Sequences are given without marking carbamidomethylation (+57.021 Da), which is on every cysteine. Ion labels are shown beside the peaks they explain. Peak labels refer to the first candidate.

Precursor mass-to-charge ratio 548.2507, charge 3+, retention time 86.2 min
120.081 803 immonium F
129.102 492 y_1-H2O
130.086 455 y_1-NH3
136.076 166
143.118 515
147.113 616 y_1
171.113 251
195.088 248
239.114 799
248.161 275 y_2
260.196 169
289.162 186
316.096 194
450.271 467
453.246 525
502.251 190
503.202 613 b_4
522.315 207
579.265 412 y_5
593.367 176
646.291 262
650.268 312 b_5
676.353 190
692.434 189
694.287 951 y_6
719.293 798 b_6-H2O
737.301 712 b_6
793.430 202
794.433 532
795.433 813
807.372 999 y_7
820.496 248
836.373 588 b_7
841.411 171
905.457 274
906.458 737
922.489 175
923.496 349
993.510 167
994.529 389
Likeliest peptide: RACDFSVLDSDETK
Match confidence: confident, 99%
Also possible: nothing close
PTMs: only the fixed ones; Matched intensity: 48%; Protein: DNA 3'-5' helicase (uvrD, A0A7K1NZJ7); Residues: 110-123; Protein's organism: Helicobacter pylori; Measured neutral mass: 1641.730 Da

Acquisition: Experimental condition: organism: Helicobacter pylori. Digested with trypsin.